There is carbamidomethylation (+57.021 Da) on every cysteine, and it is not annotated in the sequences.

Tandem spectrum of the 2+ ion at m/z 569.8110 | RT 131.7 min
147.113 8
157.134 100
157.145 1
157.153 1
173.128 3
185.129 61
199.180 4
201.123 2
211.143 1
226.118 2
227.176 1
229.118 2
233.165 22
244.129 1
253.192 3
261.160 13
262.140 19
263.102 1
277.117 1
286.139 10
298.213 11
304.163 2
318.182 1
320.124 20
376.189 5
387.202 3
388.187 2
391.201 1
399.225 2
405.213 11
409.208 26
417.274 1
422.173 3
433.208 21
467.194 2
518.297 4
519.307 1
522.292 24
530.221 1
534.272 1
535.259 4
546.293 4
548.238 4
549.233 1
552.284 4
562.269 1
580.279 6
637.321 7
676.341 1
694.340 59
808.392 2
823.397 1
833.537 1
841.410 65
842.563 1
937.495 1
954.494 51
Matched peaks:
147.11  y1
262.14  y2
409.21  y3
522.29  y4
637.32  y5
694.34  y6
841.41  y7
954.49  y8
185.13  b2
298.21  b3
244.13  y2-H2O
391.20  y3-H2O
823.40  y7-H2O
157.13  a2
199.18  internal IL-CO
201.12  internal DL-CO
227.18  internal IL
229.12  internal DL
233.17  internal LF-CO
261.16  internal LF
263.10  internal FD
286.14  internal GDL
318.18  internal LFG
320.12  internal FGD
376.19  internal DLF
433.21  internal LFGD
Sequences that fit:
1. AILFGDLFDK: 99%
Mods: none
Calculated monoisotopic mass: 1137.6070 Da
Error: +0.4 ppm
Share of listed intensity explained: 87%
Bond coverage: 8 of 9
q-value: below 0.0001
From protein: Adenylosuccinate synthetase (purA, Q6MN06)
Protein positions: 146-155
Residues the ladder does not order: A1-I2

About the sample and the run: The sample: organism: Bdellovibrio bacteriovorus; material: cells; extract: whole cell extract; method: Q Exactive, HCD, 120 min gradient. Enzyme: trypsin. Fragmentation used: HCD.